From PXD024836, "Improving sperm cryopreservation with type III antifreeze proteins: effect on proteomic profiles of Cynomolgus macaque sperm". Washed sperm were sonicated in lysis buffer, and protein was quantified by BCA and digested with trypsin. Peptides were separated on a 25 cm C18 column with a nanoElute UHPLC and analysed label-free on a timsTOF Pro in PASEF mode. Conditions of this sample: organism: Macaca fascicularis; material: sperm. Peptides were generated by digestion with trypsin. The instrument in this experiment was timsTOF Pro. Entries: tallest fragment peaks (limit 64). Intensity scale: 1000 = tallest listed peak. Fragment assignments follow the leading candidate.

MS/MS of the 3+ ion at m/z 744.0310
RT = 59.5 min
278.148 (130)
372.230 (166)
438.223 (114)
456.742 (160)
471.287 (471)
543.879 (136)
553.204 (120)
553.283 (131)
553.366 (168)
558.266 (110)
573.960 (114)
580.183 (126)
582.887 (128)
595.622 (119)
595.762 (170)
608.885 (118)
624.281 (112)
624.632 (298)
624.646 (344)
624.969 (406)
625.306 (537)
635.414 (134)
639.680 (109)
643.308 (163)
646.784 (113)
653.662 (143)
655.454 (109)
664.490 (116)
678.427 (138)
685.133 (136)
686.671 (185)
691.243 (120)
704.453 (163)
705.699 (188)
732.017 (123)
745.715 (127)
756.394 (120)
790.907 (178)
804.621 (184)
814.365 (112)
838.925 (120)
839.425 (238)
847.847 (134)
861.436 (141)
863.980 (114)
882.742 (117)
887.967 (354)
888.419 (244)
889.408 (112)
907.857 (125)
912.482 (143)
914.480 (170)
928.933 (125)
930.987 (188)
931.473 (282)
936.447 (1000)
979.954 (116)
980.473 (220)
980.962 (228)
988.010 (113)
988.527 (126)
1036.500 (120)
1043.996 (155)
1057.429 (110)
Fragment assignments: 471.29 = y4; 912.48 = y8; 456.74 = y8^2+; 936.45 = y16^2+; 979.95 = y17^2+; 1036.50 = y18^2+; 553.28 = b6; 928.93 = b17^2+; 838.93 = y15-98^2+; 930.99 = y17-98^2+; 438.22 = b5-18; 839.43 = y15-98^2+ M+1
Leading candidate: ASLSPPS[Phospho]PPKEFPSWAPLNK (prob. 0.55)
Precursor neutral mass: 2229.071 Da